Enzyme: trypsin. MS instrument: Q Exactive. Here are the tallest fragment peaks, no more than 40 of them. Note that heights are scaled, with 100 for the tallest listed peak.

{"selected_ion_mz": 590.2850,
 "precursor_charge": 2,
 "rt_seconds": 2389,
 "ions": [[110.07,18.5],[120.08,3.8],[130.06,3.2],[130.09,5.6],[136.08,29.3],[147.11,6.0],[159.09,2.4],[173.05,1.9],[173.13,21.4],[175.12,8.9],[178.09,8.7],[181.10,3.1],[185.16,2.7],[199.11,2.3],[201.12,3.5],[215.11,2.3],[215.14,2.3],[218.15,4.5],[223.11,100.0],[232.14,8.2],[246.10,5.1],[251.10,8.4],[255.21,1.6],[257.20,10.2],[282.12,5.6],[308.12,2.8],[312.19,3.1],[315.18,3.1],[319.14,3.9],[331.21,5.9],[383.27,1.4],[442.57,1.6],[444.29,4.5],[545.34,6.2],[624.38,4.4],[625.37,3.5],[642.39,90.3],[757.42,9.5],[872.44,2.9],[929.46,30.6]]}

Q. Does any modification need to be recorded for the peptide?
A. None to report.

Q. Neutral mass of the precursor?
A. A neutral mass of 1178.555 Da follows from (m/z − 1.00728) × 2.

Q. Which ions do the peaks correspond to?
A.
ion	m/z
y1 +R	175.12
y2 +G	232.14
y3 +V	331.21
y4 +L	444.29
y5 +T	545.34
y6 +P	642.39
y7 +D	757.42
y8 +D	872.44
y9 +G	929.46
b2 +SY	251.10
b3 +G	308.12
y2-NH3	215.11
y6-H2O	624.38
y6-NH3	625.37
a2	223.11
internal GD	173.05
internal PT-H2O	181.10
internal PT	199.11
internal TL	215.14
internal PTL	312.19
immonium Y	136.08

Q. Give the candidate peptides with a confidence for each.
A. SYGDDPTLVGR, probability 99%

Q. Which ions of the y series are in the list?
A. y1, y2, y3, y4, y5, y6, y7, y8 and y9.